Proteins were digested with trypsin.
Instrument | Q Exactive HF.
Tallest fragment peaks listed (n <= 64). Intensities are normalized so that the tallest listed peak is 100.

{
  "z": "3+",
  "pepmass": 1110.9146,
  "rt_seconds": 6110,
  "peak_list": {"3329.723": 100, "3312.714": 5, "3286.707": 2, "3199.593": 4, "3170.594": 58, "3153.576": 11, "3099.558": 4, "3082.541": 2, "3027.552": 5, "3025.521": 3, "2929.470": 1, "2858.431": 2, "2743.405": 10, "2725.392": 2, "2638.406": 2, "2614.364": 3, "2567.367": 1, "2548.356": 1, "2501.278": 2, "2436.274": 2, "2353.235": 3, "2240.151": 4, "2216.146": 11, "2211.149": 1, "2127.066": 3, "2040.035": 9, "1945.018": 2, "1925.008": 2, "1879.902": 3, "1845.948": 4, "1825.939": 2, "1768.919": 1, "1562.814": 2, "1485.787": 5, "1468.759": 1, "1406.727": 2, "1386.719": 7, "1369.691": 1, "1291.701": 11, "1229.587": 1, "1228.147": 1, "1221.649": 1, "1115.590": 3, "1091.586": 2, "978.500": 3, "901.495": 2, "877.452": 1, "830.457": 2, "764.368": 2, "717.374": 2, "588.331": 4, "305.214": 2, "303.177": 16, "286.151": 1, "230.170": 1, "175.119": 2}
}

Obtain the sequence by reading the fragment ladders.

With m/z 1110.9146 and charge 3+, the precursor has a neutral mass of 3329.722 Da.

y series | from C-terminus | start H2O + H+ (19.018):
y1 175.119: +156.101 = R
y2 303.177: +128.058 = Q
y 764.368: +461.191 = a gap of unknown composition
y 877.452: +113.084 = L/I
y 978.500: +101.048 = T
y 1091.586: +113.086 = L/I
y 1291.701: +200.115 = a gap that could be L/I + S, or T + V
y 1406.727: +115.026 = D
y 1562.814: +156.087 = a gap that could be R, or G + V
y 1845.948: +283.134 = a gap that could be P + W
y 1945.018: +99.070 = V
y 2216.146: +271.128 = a gap that could be D + R
y 2501.278: +285.132 = a gap that could be E + R, or V + W
y 2614.364: +113.086 = L/I
y 2743.405: +129.041 = E
y 2858.431: +115.026 = D
y 2929.470: +71.039 = A
Intact peptide (MH+) less the final y ion: 401.26 = P with the terminal +304.21

The b series goes from the N-terminus, and its starting value is a proton (1.007):
b 588.331: +587.324 = a gap that could be P + W, after taking off the terminal +304.21
b 717.374: +129.043 = E
b 830.457: +113.083 = L/I
b 901.495: +71.038 = A
b 1115.590: +214.095 = a gap that could be D + V
b 1386.719: +271.129 = a gap that could be D + R
b 1485.787: +99.068 = V
b 1768.919: +283.132 = a gap that could be P + W
b 1825.939: +57.020 = G
b 1925.008: +99.069 = V
b 2040.035: +115.027 = D
b 2127.066: +87.031 = S
b 2240.151: +113.085 = L/I
b 2353.235: +113.084 = L/I
b 2567.367: +214.132 = a gap that could be L/I + T
b 2638.406: +71.039 = A

Joining the ladders at b 2638.406 and y 303.177: 390.15 = a gap of unknown composition

Sequence with mass gaps: (+304.21)-PADELA<214.095><271.129>V<283.132>GVDSLLTLA<390.15>QR. Mass does not tell L from I, so L stands for either.

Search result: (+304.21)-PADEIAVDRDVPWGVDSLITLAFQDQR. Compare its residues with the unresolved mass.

The gap of 214.095 is VD, calculated 214.095.
The gap of 271.129 is RD, calculated 271.128.
The gap of 283.132 is PW, calculated 283.132.
The gap of 390.15 is FQD, calculated 390.154.
Its calculated mass is 3329.722 Da, and the precursor gives 3329.722.

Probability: 0.99
Fragment assignments: 175.119 y1, 286.151 y2-17, 303.177 y2, 305.214 tag ion, 588.331 b3, 717.374 b4, 764.368 y6, 830.457 b5, 877.452 y7, 901.495 b6, 978.500 y8, 1091.586 y9, 1115.590 b8, 1291.701 y11, 1369.691 b10-17, 1386.719 b10, 1406.727 y12, 1468.759 b11-17, 1485.787 b11, 1562.814 y14, 1768.919 b13, 1825.939 b14, 1845.948 y16, 1925.008 b15, 1945.018 y17, 2040.035 b16, 2127.066 b17, 2216.146 y19, 2240.151 b18, 2353.235 b19, 2436.274 b20-18, 2501.278 y22, 2567.367 b21, 2614.364 y23, 2638.406 b22, 2725.392 y24-18, 2743.405 y24, 2858.431 y25, 2929.470 y26